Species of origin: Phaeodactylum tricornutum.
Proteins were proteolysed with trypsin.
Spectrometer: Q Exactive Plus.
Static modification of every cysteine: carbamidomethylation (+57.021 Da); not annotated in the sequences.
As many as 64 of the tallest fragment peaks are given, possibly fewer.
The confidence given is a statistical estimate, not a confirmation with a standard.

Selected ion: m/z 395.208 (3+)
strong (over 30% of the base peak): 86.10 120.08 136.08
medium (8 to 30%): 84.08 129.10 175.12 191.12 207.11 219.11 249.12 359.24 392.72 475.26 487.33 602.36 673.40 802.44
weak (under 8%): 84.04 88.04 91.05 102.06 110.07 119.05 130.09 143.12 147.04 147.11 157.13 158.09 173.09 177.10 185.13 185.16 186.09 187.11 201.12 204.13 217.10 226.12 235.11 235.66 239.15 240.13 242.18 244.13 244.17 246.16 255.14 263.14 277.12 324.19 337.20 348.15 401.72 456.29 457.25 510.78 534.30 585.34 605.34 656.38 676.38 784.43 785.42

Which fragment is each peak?
175.12 -> y(1) +R, 246.16 -> y(2) +A, 359.24 -> y(3) +L, 487.33 -> y(4) +K, 244.17 -> y(4)^2, 602.36 -> y(5) +D, 673.40 -> y(6) +A, 337.20 -> y(6)^2, 802.44 -> y(7) +E, 401.72 -> y(7)^2, 475.26 -> y(8)^2 +F, 510.78 -> y(9)^2 +A, 235.11 -> b(2) +YA, 158.09 -> y(1)-NH3, 235.66 -> y(4)-NH3^2, 585.34 -> y(5)-NH3, 656.38 -> y(6)-NH3, 784.43 -> y(7)-H2O, 785.42 -> y(7)-NH3, 392.72 -> y(7)-H2O^2, 217.10 -> b(2)-H2O, 207.11 -> a(2), 157.13 -> int LA-CO, 185.13 -> int LA, 191.12 -> int AF-CO, 219.11 -> int AF, 242.18 -> int KL, 244.13 -> int DK, 249.12 -> int FE-CO, 277.12 -> int FE, 348.15 -> int AFE, 84.04 -> immonium E-H2O, 84.08 -> immonium K-NH3, 86.10 -> immonium L/I, 88.04 -> immonium D, 102.06 -> immonium E, 120.08 -> immonium F, 136.08 -> immonium Y

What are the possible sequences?
YAFEADKLAR
Reliability: confident

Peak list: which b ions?
b2.

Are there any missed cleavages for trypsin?
1 altogether: after K7.

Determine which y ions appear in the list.
y1, y2, y3, y4, y5, y6, y7, y8 and y9.

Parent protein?
Uncharacterized protein (PHATRDRAFT_35224, B7FXX0), residues 255 to 264.